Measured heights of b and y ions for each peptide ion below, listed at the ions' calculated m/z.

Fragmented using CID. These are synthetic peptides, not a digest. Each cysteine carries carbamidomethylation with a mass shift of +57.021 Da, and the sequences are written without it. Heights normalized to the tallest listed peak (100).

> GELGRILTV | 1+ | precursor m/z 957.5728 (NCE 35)
    300.155 [1] = b3+
    513.278 [16] = b5+
    601.403 [2] = y5+
    626.362 [4] = b6+
    658.425 [3] = y6+
    739.446 [8] = b7+
    771.509 [100] = y7+
    840.494 [15] = b8+

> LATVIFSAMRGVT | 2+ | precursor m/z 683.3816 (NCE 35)
    276.155 [1] = y3+
    385.245 [2] = b4+
    432.257 [3] = y4+
    498.329 [3] = b5+
    545.807 [13] = b10++
    563.297 [5] = y5+
    574.318 [23] = b11++
    623.852 [100] = b12++
    634.334 [4] = y6+
    645.397 [3] = b6+
    721.366 [6] = y7+
    732.429 [1] = b7+
    803.466 [2] = b8+
    868.435 [9] = y8+
    934.507 [2] = b9+
    981.519 [4] = y9+
    1090.608 [12] = b10+
    1147.629 [18] = b11+
    1246.698 [2] = b12+

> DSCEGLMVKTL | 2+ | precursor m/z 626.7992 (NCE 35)
    233.150 [21] = y2+
    352.722 [2] = y6++
    361.245 [65] = y3+
    363.097 [4] = b3+
    381.233 [4] = y7++
    445.754 [4] = y8++
    460.313 [23] = y4+
    492.139 [8] = b4+
    510.728 [4] = b9++
    525.770 [21] = y9++
    549.161 [6] = b5+
    561.252 [100] = b10++
    569.286 [46] = y10++
    591.353 [40] = y5+
    662.245 [21] = b6+
    704.438 [4] = y6+
    761.459 [12] = y7+
    793.286 [21] = b7+
    890.502 [4] = y8+
    892.354 [100] = b8+
    1020.449 [25] = b9+
    1050.532 [2] = y9+
    1121.497 [12] = b10+

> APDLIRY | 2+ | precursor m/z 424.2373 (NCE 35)
    169.097 [4] = b2+
    182.081 [4] = y1+
    284.124 [5] = b3+
    333.700 [6] = b6++
    338.182 [6] = y2+
    388.719 [100] = y6++
    397.208 [5] = b4+
    451.266 [16] = y3+
    510.292 [2] = b5+
    564.350 [9] = y4+
    666.393 [5] = b6+
    679.377 [28] = y5+
    776.430 [3] = y6+

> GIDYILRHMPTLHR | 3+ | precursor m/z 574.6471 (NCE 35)
    171.113 [2] = b2+
    175.119 [4] = y1+
    286.140 [4] = b3+
    312.178 [19] = y2+
    377.705 [4] = y6++
    416.240 [2] = b7++
    425.262 [7] = y3+
    446.235 [6] = y7++
    449.203 [4] = b4+
    484.769 [47] = b8++
    524.285 [11] = y8++
    526.310 [10] = y4+
    550.289 [85] = b9++
    562.287 [20] = b5+
    580.827 [2] = y9++
    598.816 [3] = b10++
    623.362 [100] = y5+
    637.369 [22] = y10++
    649.340 [3] = b11++
    675.371 [2] = b6+
    705.882 [2] = b12++
    718.901 [23] = y11++
    754.403 [8] = y6+
    774.411 [11] = b13++
    776.414 [80] = y12++
    831.472 [6] = b7+
    832.956 [4] = y13++
    891.462 [4] = y7+
    968.531 [13] = b8+
    1099.572 [6] = b9+

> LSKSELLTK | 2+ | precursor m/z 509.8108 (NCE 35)
    147.113 [2] = y1+
    201.123 [6] = b2+
    248.160 [12] = y2+
    329.218 [6] = b3+
    329.692 [2] = b6++
    361.245 [9] = y3+
    386.234 [1] = b7++
    409.753 [100] = y7++
    416.250 [6] = b4+
    436.758 [2] = b8++
    453.269 [96] = y8++
    474.329 [16] = y4+
    545.293 [6] = b5+
    603.371 [15] = y5+
    658.377 [10] = b6+
    690.403 [93] = y6+
    771.461 [15] = b7+
    818.498 [30] = y7+
    872.509 [14] = b8+
    905.530 [15] = y8+

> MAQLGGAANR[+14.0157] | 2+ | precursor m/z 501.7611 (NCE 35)
    189.135 [4] = y1+
    203.085 [4] = b2+
    280.151 [1] = y6++
    303.178 [10] = y2+
    331.143 [34] = b3+
    374.215 [21] = y3+
    400.722 [28] = y8++
    436.241 [7] = y9++
    444.228 [47] = b4+
    445.252 [15] = y4+
    558.270 [4] = b6+
    559.295 [100] = y6+
    629.308 [9] = b7+
    672.379 [41] = y7+
    700.345 [5] = b8+
    800.437 [7] = y8+
    814.388 [2] = b9+
    871.474 [3] = y9+

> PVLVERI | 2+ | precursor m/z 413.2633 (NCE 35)
    197.128 [33] = b2+
    288.203 [3] = y2+
    310.213 [14] = b3+
    347.716 [8] = b6++
    417.246 [2] = y3+
    516.314 [28] = y4+
    629.398 [100] = y5+
    728.466 [7] = y6+

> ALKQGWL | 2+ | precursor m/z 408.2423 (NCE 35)
    132.102 [9] = y1+
    185.128 [27] = b2+
    313.223 [3] = b3+
    318.181 [5] = y2+
    342.695 [16] = b6++
    372.724 [10] = y6++
    375.203 [3] = y3+
    441.282 [3] = b4+
    498.303 [4] = b5+
    503.261 [10] = y4+
    631.356 [100] = y5+
    684.383 [31] = b6+
    744.440 [2] = y6+

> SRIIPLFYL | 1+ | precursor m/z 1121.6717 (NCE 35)
    357.224 [9] = b3+
    442.234 [28] = y3+
    470.309 [25] = b4+
    555.318 [4] = y4+
    567.361 [3] = b5+
    652.370 [100] = y5+
    680.445 [14] = b6+
    765.455 [11] = y6+
    827.514 [37] = b7+
    878.539 [1] = y7+
    990.577 [64] = b8+
    1034.640 [6] = y8+

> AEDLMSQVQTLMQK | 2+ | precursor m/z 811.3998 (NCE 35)
    275.171 [7] = y2+
    316.114 [9] = b3+
    406.212 [38] = y3+
    429.198 [11] = b4+
    519.296 [18] = y4+
    560.238 [27] = b5+
    597.305 [2] = y10++
    620.344 [44] = y5+
    647.271 [9] = b6+
    653.846 [7] = y11++
    711.360 [7] = y12++
    748.402 [51] = y6+
    775.329 [24] = b7+
    847.471 [42] = y7+
    874.398 [33] = b8+
    975.529 [18] = y8+
    1002.456 [27] = b9+
    1062.561 [100] = y9+
    1103.504 [16] = b10+
    1193.602 [27] = y10+
    1216.588 [38] = b11+
    1306.686 [2] = y11+
    1347.628 [13] = b12+
    1475.687 [18] = b13+